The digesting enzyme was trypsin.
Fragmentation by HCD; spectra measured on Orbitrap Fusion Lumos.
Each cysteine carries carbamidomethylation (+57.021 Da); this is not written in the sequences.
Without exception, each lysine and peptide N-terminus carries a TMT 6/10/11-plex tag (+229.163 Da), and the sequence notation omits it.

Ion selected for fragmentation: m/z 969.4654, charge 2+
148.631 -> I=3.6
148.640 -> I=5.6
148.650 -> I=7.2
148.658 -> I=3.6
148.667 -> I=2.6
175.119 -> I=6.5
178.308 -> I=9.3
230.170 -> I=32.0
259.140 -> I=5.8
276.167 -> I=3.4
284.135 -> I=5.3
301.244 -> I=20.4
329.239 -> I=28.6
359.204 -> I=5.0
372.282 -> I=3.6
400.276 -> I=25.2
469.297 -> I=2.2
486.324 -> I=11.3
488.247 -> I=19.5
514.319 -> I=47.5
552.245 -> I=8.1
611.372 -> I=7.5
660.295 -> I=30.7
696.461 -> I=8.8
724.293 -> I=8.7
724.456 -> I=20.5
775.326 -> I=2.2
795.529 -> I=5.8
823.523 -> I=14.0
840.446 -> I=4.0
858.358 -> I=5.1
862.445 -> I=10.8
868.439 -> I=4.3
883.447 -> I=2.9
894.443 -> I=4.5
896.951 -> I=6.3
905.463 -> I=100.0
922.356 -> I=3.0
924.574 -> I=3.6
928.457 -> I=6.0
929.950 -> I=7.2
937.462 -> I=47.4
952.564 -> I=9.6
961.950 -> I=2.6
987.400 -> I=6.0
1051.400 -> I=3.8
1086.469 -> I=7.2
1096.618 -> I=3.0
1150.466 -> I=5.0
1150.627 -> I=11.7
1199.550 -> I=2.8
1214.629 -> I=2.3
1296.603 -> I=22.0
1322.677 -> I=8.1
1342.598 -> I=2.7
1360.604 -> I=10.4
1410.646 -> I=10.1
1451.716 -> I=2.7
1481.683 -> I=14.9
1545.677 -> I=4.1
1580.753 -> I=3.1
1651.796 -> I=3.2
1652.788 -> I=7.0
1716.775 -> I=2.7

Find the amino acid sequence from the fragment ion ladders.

Precursor record: m/z 969.4654 | charge 2+ | neutral mass 1936.916 Da.

Start at 19.018 (water plus a proton) and follow the y series from the C-terminus:
y1 175.119: +156.101 = R
y2 276.167: +101.048 = T
y4 552.245: +276.078 = a gap that may be E + M(+15.99) (this step gives no order)
y6 724.293: +172.048 = a gap that may be D + G (this step gives no order)
Last y ion to whole peptide (MH+): 1213.63 = a gap, not read here

We read the b series from the N-terminus, starting from a proton (1.007):
b1 329.239: +328.232 = V with the terminal +229.16
b2 400.276: +71.037 = A
b3 514.319: +114.043 = N
b4 611.372: +97.053 = P
b5 724.456: +113.084 = L/I
b6 823.523: +99.067 = V
b7 952.564: +129.041 = E
b9 1214.629: +262.065 = a gap that may be D + M(+15.99), or M + M (this step gives no order)

What the steps support is VANPLVE<262.065><172.048><276.078>TR; they leave the rest open. Leu and Ile weigh the same, so both are written L.

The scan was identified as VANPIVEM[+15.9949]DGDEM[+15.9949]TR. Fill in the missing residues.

M[+15.9949]D accounts for the 262.065 gap (calc. 262.062).
GD accounts for the 172.048 gap (calc. 172.048).
EM[+15.9949] accounts for the 276.078 gap (calc. 276.078).
Calculated mass 1936.907 Da; observed 1936.916 Da.

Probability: 99%
What each peak is:
- 514.319: b3
- 937.462: prec-CH4SO²⁺
- 230.170: whole tag
- 660.295: y6-CH4SO
- 329.239: b1
- 400.276: b2
- 724.456: b5
- 301.244: a1
- 488.247: y4-CH4SO
- 823.523: b6
- 1150.627: b9-CH4SO
- 486.324: a3
- 1360.604: y12-CH4SO
- 952.564: b7
- 696.461: a5
- 724.293: y6
- 1322.677: b11-CH4SO
- 552.245: y4
- 611.372: b4
- 175.119: y1
- 795.529: a6
- 259.140: y2-NH3
- 1150.466: y10-CH4SO
- 359.204: y3-CH4SO
- 1545.677: y14-CH4SO
- 1051.400: y9-CH4SO
- 372.282: a2
- 924.574: a7
- 276.167: y2
- 922.356: y8-CH4SO
- 1451.716: b12-CH4SO
- 1214.629: b9
- 775.326: y7-CH4SO